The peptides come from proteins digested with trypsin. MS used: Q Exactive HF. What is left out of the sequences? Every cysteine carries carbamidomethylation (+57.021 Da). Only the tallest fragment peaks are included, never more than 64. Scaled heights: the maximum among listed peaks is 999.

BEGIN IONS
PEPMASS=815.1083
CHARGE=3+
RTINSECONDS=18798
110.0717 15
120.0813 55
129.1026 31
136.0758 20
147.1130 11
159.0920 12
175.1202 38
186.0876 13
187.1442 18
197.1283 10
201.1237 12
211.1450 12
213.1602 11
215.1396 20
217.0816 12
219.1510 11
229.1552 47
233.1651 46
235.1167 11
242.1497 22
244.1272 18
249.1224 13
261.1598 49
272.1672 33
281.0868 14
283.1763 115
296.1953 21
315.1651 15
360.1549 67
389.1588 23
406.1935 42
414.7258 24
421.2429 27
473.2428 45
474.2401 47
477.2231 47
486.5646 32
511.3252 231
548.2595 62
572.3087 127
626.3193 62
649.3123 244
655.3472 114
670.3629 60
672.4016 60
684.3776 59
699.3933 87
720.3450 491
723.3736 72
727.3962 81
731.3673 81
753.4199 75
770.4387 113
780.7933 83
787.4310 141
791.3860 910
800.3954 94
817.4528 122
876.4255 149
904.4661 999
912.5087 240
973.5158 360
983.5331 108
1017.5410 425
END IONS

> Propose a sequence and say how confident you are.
{"TLKDQLAAALSEGQLLAATAAACR": 0.99}

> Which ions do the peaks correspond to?
* 175.1202 = y1+
* 186.0876 = int GQ
* 187.1442 = a2+
* 197.1283 = b2-H2O+
* 201.1237 = int LS
* 215.1396 = b2+
* 217.0816 = int SE
* 242.1497 = int QL
* 244.1272 = int KD
* 315.1651 = int AATA
* 389.1588 = y3-NH3+
* 406.1935 = y3+
* 421.2429 = b8++
* 477.2231 = y4+
* 548.2595 = y5+
* 649.3123 = y6+
* 699.3933 = b6+
* 720.3450 = y7+
* 753.4199 = b7-NH3+
* 770.4387 = b7+
* 791.3860 = y8+
* 904.4661 = y9+
* 912.5087 = b9+
* 1017.5410 = y10+